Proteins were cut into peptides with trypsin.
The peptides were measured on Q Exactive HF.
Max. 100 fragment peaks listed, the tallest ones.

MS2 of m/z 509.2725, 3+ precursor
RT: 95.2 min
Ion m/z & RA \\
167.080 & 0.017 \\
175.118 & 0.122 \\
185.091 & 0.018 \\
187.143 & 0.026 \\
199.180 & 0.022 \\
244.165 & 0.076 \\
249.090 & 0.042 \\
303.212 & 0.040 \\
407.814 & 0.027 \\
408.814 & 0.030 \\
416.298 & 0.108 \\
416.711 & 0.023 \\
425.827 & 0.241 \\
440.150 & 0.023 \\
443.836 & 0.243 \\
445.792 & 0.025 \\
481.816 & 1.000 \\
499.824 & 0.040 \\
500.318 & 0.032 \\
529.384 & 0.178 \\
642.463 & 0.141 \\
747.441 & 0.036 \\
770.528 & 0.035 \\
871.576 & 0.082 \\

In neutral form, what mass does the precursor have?
In daltons, 1524.796, from (m/z − 1.00728) × 3.

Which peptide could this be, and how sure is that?
M[Oxidation]EYSQTQLLLKR (99%)

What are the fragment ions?
175.118 y(1), 249.090 a(2), 303.212 y(2), 416.298 y(3), 440.150 b(3), 500.318 y(8)^2, 529.384 y(4), 642.463 y(5), 770.528 y(6), 871.576 y(7)